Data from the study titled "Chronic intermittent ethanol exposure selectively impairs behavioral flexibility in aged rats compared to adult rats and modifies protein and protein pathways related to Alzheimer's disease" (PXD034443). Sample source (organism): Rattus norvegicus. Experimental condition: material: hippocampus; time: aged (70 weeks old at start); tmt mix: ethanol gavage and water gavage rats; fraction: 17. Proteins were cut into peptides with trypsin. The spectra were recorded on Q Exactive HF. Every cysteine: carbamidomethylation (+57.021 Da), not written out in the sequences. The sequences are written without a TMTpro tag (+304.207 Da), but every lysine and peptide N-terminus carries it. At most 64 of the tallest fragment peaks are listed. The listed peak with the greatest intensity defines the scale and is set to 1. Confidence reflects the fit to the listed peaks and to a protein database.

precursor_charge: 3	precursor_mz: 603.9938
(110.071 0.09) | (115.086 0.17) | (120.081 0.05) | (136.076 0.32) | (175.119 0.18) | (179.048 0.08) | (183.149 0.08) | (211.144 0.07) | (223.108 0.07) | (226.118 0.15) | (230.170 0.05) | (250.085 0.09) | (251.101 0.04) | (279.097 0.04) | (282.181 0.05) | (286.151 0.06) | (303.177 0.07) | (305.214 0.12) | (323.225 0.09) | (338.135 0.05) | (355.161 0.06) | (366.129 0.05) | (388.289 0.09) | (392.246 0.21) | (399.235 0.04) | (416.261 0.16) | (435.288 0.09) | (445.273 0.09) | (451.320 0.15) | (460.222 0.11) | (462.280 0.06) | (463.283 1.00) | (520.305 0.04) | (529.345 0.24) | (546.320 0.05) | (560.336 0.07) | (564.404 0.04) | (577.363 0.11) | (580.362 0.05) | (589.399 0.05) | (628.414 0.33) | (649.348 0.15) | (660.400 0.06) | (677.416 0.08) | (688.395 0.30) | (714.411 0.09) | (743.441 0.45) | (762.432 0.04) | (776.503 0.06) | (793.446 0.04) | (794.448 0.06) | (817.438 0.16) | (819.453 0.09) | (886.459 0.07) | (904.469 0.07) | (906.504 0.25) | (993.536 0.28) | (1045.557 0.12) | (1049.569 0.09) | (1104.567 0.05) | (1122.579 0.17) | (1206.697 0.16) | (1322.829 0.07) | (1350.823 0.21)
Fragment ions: 175.119 -> y1 +R, 303.177 -> y2 +Q, 416.261 -> y3 +L, 529.345 -> y4 +I, 628.414 -> y5 +V, 743.441 -> y6 +D, 906.504 -> y7 +Y, 993.536 -> y8 +S, 1122.579 -> y9 +E, 392.246 -> b1 +S, 463.283 -> b2 +A, 560.336 -> b3 +P, 688.395 -> b4 +Q, 817.438 -> b5 +E, 904.469 -> b6 +S, 286.151 -> y2-NH3, 399.235 -> y3-NH3, 1104.567 -> y9-H2O, 445.273 -> b2-H2O, 886.459 -> b6-H2O, 435.288 -> a2, 660.400 -> a4, 223.108 -> int(SY-CO), 226.118 -> int(PQ), 251.101 -> int(SY), 279.097 -> int(YD), 355.161 -> int(PQE), 366.129 -> int(SYD), 136.076 -> Imm-Y, 305.214 -> tag ion
Assignment: SAPQESYDVILQR
Probability correct: 99%
Modified residues: only the fixed ones
Elemental formula: C73[13C]7H129N19[15N]2O26
Calculated monoisotopic mass: 1808.9593 Da
Error: +0.1 ppm
Share of listed intensity explained: 65%
Backbone bonds with an ion: 12 of 12
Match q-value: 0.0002
Residues whose order the peaks leave open: none